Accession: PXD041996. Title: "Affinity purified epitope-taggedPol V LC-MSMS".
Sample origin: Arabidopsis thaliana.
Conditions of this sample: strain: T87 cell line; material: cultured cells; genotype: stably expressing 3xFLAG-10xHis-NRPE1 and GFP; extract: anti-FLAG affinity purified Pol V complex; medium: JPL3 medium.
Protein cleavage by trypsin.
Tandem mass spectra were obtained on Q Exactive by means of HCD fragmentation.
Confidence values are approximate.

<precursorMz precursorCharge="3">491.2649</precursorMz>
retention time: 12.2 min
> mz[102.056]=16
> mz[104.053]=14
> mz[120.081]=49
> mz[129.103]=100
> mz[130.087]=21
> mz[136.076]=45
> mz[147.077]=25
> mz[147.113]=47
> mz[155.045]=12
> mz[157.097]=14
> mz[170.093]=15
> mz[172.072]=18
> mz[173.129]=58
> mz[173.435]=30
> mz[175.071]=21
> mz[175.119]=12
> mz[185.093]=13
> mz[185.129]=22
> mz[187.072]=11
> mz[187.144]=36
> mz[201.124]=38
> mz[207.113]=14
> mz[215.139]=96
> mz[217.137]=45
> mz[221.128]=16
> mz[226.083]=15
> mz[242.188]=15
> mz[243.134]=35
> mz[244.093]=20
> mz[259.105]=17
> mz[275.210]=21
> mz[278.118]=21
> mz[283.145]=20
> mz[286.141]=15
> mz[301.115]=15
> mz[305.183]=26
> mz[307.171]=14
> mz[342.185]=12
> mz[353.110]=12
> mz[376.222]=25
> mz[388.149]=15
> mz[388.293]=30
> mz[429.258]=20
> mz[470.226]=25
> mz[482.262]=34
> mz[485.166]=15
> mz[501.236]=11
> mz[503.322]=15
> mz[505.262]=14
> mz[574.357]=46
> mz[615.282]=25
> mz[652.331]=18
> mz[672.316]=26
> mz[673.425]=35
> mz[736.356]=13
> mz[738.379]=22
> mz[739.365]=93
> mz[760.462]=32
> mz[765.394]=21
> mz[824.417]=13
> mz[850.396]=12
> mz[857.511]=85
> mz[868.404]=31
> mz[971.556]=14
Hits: {"LSGNENPSVADLKK": 0.99}
Modifications: none; Formula: C62H106N18O23; Monoisotopic mass: 1470.7678 Da; Precursor error: +3.4 ppm; Share of listed intensity explained: 40%; Observed mass: 1470.773 Da; Residues whose order the peaks leave open: L1-S2, G3-E5
Identified fragments:
- y1 +K, 147.11
- y2 +K, 275.21
- y3 +L, 388.29
- y4 +D, 503.32
- y5 +A, 574.36
- y6 +V, 673.43
- y7 +S, 760.46
- y8 +P, 857.51
- y8^2+, 429.26
- y9 +N, 971.56
- b2 +LS, 201.12
- b5 +GNE, 501.24
- b6 +N, 615.28
- y1-H2O, 129.10
- y1-NH3, 130.09
- a2, 173.13
- internal SGN, 259.11
- internal VAD, 286.14
- internal GNE, 301.12
- internal SGNE, 388.15
- internal PSVAD, 470.23
- imm(E), 102.06